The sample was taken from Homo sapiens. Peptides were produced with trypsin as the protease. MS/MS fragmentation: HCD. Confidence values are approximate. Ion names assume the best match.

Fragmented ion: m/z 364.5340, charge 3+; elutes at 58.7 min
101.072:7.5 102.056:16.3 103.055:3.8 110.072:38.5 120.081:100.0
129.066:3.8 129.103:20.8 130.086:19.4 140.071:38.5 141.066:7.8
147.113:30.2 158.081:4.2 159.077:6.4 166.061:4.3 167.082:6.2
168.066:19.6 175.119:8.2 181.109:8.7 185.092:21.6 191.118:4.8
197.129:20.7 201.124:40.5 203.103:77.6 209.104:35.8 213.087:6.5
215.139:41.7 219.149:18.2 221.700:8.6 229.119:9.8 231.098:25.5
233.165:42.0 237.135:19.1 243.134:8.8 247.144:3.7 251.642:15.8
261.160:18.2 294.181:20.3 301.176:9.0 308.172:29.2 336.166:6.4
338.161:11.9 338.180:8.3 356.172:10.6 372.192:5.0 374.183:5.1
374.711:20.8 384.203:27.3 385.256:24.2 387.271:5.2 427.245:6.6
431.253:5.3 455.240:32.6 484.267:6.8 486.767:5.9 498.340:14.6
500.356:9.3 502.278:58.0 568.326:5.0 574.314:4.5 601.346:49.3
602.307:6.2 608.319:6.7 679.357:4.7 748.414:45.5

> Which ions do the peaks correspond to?
E immonium	102.06
H immonium	110.07
F immonium	120.08
y1-H2O	129.10
y1-NH3	130.09
y1	147.11
int. HA-CO	181.11
a2	203.10
int. HA	209.10
b2-H2O	213.09
int. EL-CO	215.14
int. FV-CO	219.15
b2	231.10
int. LF-CO	233.17
int. VH	237.14
int. EL	243.13
int. FV	247.14
y4(2+)	251.64
int. LF	261.16
y2	294.18
y5(2+)	301.18
int. VHA	308.17
int. HAF	356.17
y6(2+)	374.71
int. FVH	384.20
y7(2+)	431.25
int. FVHA	455.24
y4-H2O	484.27
y8-H2O(2+)	486.77
y4	502.28
y5	601.35
y6	748.41

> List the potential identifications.
TELFVHAFK (0.99)

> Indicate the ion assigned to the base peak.
The ion at m/z 120.081 is F immonium, corresponding to the immonium ion of phenylalanine.

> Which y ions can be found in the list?
y1, y2, y4, y5, y6 and y7.

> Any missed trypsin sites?
Missed cleavages: none.

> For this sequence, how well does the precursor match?
Calc. m/z 364.5343, error -0.9 ppm.